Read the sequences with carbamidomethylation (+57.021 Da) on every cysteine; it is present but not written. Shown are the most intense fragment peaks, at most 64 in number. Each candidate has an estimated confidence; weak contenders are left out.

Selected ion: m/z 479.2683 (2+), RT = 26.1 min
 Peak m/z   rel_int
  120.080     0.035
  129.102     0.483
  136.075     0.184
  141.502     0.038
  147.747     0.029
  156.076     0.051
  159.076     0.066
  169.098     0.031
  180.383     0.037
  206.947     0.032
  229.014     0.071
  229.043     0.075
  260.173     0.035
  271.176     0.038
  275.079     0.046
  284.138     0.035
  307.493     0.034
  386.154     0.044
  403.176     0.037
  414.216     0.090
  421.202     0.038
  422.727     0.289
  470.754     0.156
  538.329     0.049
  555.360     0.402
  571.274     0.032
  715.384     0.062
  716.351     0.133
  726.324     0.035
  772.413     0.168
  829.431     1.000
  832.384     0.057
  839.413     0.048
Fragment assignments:
ion	m/z
y5	555.360
y6	715.384
y7	772.413
y8	829.431
b4	403.176
y2-NH3	271.176
y5-NH3	538.329
b2-NH3	169.098
b4-NH3	386.154
precursor-NH3^2	470.754
int. GGC	275.079
Call: KGGCPAVRL (confidence 0.99)
Modifications: only the fixed ones; Formula: C40H72N14O11S; Theoretical neutral mass: 956.5226 Da; Precursor mass error: -0.5 ppm; Matched intensity: 51%; Backbone bonds with an ion: 4 of 8; Protein: Ras/Rap GTPase-activating protein SynGAP (SYNGAP1, Q96PV0); Precursor neutral mass: 956.522 Da; Stretches of unproven order: P5-L9

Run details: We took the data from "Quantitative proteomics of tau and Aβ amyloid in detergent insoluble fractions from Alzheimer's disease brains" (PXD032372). The biological source of the sample is Homo sapiens. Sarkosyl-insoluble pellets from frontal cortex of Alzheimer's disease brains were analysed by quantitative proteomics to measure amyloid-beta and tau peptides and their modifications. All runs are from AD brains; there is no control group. Experimental condition: material: frontal cortex; clinical group: Alzheimer's disease. Protein digestion was performed with Lys-N. Instrument used: Orbitrap Eclipse. Fragmentation used: HCD.